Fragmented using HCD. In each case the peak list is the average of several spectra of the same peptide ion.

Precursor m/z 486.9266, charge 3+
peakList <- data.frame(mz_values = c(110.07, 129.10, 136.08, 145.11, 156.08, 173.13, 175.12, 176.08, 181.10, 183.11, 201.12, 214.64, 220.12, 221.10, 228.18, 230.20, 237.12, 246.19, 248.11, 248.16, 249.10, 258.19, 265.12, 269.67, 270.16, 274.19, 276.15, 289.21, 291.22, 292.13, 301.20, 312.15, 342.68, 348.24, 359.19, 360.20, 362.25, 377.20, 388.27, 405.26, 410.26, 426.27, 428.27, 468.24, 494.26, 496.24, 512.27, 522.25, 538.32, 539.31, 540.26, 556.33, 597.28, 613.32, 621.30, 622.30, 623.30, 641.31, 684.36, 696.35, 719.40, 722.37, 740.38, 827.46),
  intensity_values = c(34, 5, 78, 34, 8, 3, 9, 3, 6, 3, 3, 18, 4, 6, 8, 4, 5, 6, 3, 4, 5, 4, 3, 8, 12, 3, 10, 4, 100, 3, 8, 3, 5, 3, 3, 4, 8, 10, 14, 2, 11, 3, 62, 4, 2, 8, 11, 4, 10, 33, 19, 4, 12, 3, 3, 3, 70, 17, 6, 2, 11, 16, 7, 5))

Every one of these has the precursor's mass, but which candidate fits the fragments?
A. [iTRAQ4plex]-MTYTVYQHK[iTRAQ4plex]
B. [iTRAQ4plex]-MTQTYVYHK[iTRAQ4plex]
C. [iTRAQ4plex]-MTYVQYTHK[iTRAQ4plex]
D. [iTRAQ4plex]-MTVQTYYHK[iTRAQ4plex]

A, i.e. [iTRAQ4plex]-MTYTVYQHK[iTRAQ4plex]. b and y ion matches: 11 for A, 5 for B, 6 for C and 5 for D.

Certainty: high, 99%
What each peak is:
* 291.22 = y1
* 428.27 = y2
* 214.64 = y2++
* 556.33 = y3
* 719.40 = y4
* 360.20 = y4++
* 276.15 = b1
* 377.20 = b2
* 540.26 = b3
* 641.31 = b4
* 740.38 = b5
* 274.19 = y1-NH3
* 410.26 = y2-H2O
* 538.32 = y3-H2O
* 539.31 = y3-NH3
* 270.16 = y3-NH3++
* 359.19 = b2-H2O
* 522.25 = b3-H2O
* 623.30 = b4-H2O
* 722.37 = b5-H2O
* 248.16 = a1
* 512.27 = a3
* 613.32 = a4
* 173.13 = int. TV-CO
* 183.11 = int. TV-H2O
* 201.12 = int. TV
* 237.12 = int. TY-CO
* 265.12 = int. TY
* 292.13 = int. YQ
* 110.07 = H immonium
* 136.08 = Y immonium
* 145.11 = cleaved tag